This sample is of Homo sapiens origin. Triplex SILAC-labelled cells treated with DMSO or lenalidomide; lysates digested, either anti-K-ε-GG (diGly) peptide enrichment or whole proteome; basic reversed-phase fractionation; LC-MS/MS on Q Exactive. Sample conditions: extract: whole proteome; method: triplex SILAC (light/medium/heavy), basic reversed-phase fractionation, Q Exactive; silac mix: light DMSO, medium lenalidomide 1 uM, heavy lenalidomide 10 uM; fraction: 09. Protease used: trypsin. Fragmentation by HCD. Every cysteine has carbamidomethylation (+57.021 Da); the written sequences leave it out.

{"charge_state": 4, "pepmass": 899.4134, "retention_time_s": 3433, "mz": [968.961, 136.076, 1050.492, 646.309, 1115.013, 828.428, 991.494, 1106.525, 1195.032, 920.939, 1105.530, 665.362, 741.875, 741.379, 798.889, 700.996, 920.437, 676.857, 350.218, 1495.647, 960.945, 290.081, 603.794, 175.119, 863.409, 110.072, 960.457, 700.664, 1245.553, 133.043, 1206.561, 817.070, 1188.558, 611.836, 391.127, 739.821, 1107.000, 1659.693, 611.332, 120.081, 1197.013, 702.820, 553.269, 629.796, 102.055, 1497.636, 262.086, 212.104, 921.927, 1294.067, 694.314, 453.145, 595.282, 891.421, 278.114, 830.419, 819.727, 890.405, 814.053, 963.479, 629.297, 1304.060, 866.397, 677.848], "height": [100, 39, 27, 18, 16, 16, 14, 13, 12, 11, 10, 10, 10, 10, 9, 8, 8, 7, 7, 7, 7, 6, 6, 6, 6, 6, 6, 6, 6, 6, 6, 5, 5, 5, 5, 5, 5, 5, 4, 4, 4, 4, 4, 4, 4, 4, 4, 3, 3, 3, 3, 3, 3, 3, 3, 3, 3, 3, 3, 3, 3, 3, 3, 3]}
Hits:
#1 IVHSLDYYNTCEYPNEDEMPNRCGIIHVR | secure, 99%
Mods: only the fixed ones; Chemical formula: C154H232N44O50S3; Calculated monoisotopic mass: 3593.6126 Da; Mass error: +3.3 ppm; Matched intensity: 85%; Cleavages seen: 16 of 28; From protein: Serrate RNA effector molecule homolog (SRRT, Q9BXP5); Taxon: Homo sapiens
Annotated peaks: {"y1": 175.119, "y10²⁺": 611.332, "y11²⁺": 676.857, "y12²⁺": 741.379, "y13²⁺": 798.889, "y14²⁺": 863.409, "y15²⁺": 920.437, "y16²⁺": 968.961, "y16³⁺": 646.309, "y17²⁺": 1050.492, "y17³⁺": 700.664, "y18²⁺": 1115.013, "y19²⁺": 1195.032, "y20²⁺": 1245.553, "b3": 350.218, "b6": 665.362, "b7": 828.428, "b8": 991.494, "b9": 1105.530, "b9²⁺": 553.269, "b10²⁺": 603.794, "b12": 1495.647, "y16-NH3²⁺": 960.457, "y21-NH3²⁺": 1294.067, "b10-H2O": 1188.558, "b10-NH3²⁺": 595.282, "b12-NH3²⁺": 739.821, "int PN": 212.104, "int TC": 262.086, "int YN": 278.114, "int CE": 290.081, "int TCE": 391.127, "int CEY": 453.145, "imm E": 102.055, "imm H": 110.072, "imm C(cam)": 133.043, "imm Y": 136.076, "y10²⁺ 13C": 611.836, "y17³⁺ 13C": 700.996, "y12²⁺ 13C": 741.875, "y15²⁺ 13C": 920.939, "b9 13C": 1106.525}